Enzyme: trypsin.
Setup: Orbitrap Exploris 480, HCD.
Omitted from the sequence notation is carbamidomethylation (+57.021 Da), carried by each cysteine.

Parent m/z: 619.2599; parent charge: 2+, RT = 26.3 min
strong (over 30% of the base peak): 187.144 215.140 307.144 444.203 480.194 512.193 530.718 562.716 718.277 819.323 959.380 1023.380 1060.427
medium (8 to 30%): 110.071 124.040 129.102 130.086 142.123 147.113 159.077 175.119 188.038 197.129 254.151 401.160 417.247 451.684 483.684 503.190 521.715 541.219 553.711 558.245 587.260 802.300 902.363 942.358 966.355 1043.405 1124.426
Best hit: ITGM[+15.9949]TCNHCK
ID confidence: very strong
Chemical formula: C47H80N16O17S3 | Calculated mass: 1236.5049 Da | Precursor error: +0.2 ppm | Explained intensity: 89% | Bond coverage: 9 of 9 | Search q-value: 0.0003 | Precursor neutral mass: 1236.505 Da | Stretches of unproven order: none
Identified fragments:
y1	147.113
y2	307.144
y3	444.203
y4	558.245
y5	718.277
y6	819.323
y7	966.355
y7++	483.684
y8	1023.380
y8++	512.193
y9	1124.426
y9++	562.716
b2	215.140
y1-H2O	129.102
y1-NH3	130.086
y4-NH3	541.219
y6-NH3	802.300
y6-H2O++	401.160
y7-CH4SO	902.363
y7-CH4SO++	451.684
y8-CH4SO	959.380
y8-CH4SO++	480.194
y8-H2O++	503.190
y9-CH4SO	1060.427
y9-CH4SO++	530.718
y9-H2O++	553.711
b2-H2O	197.129
b3-H2O	254.151
a2	187.144
parent-CH4SO++	587.260
internal-TG	159.077
immonium H	110.071